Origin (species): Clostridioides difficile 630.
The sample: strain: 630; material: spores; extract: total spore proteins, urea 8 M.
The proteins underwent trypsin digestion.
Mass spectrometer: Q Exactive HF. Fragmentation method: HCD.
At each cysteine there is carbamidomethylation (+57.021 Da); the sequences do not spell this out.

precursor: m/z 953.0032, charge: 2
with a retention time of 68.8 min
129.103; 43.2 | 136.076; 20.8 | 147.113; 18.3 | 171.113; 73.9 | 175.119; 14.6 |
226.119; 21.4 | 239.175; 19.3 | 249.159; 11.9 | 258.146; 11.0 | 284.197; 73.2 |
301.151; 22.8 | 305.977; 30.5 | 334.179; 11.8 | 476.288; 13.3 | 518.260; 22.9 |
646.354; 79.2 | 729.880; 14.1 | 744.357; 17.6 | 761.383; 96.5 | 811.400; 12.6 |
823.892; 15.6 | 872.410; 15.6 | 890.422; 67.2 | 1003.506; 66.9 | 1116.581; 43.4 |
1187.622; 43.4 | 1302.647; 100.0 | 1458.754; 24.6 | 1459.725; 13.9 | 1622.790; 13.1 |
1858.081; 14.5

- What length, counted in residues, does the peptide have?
  17 residues.

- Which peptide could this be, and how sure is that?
  VALYGVDALIEDKNEQK 99%

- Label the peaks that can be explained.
  - y1-H2O, 129.103
- immonium Y, 136.076
- y1, 147.113
- b2, 171.113
- y2-NH3, 258.146
- b3, 284.197
- internal LYG, 334.179
- y4, 518.260
- y5, 646.354
- y13++, 729.880
- y6-NH3, 744.357
- y6, 761.383
- y14++, 811.400
- y7-H2O, 872.410
- y7, 890.422
- y8, 1003.506
- y9, 1116.581
- y10, 1187.622
- y11, 1302.647
- y13, 1458.754

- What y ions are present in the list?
  y1, y4, y5, y6, y7, y8, y9, y10, y11, y13 and y14.

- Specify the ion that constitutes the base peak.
  m/z 1302.647, ion y11, the last 11 residues (DALIEDKNEQK), charge 1+.

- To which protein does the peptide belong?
  Formate acetyltransferase (plfB, Q189V5), residues 177 to 193.